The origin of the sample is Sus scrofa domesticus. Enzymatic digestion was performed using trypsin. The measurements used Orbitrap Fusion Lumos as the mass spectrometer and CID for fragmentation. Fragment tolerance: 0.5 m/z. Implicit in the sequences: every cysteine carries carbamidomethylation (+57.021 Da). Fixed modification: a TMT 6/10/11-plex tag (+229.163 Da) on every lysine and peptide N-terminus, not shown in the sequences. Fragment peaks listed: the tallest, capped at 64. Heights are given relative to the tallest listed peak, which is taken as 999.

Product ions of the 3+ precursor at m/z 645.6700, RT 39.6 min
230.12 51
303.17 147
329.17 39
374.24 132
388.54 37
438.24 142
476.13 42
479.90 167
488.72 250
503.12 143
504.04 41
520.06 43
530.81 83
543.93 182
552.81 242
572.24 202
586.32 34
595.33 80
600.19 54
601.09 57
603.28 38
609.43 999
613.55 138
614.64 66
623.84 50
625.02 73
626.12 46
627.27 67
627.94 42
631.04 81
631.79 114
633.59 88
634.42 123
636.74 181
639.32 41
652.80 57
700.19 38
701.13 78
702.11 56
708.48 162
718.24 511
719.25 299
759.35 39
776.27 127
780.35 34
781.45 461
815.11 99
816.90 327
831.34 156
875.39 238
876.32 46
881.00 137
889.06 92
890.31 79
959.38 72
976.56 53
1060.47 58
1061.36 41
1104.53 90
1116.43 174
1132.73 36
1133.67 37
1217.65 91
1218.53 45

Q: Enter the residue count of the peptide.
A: The peptide is 15 residues long.

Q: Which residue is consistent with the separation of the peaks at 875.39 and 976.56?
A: Peak-to-peak difference 101.17; matches threonine (T), residue mass 101.05.

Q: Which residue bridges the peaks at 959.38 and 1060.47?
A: They sit 101.09 apart, and that matches threonine (T) (residue mass 101.05).

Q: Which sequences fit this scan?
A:
* TTSQEVTQISQEAQR	very high

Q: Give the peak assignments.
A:
374.24,y3
503.12,y4
631.04,y5
718.24,y6
831.34,y7
959.38,y8
1060.47,y9
530.81,y9²⁺
776.27,b5
875.39,b6
438.24,b6²⁺
976.56,b7
488.72,b7²⁺
1104.53,b8
552.81,b8²⁺
1217.65,b9
609.43,b9²⁺
652.80,b10²⁺
781.45,b12²⁺
816.90,b13²⁺
881.00,b14²⁺
759.35,b5-NH3
543.93,b8-H2O²⁺
303.17,y2 or a1
479.90,b7-H2O²⁺ or y8²⁺
504.04,y4 iso1
719.25,y6 iso1
876.32,b6 iso1
1061.36,y9 iso1
1218.53,b9 iso1

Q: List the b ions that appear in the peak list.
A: b5, b6, b7, b8, b9, b10, b12, b13 and b14.

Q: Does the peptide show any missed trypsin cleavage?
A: No.

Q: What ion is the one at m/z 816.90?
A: The signal at m/z 816.90 corresponds to b13²⁺, namely the first 13 residues (TTSQEVTQISQEA), charge 2+.

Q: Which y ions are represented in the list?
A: y3, y4, y5, y6, y7, y8 and y9.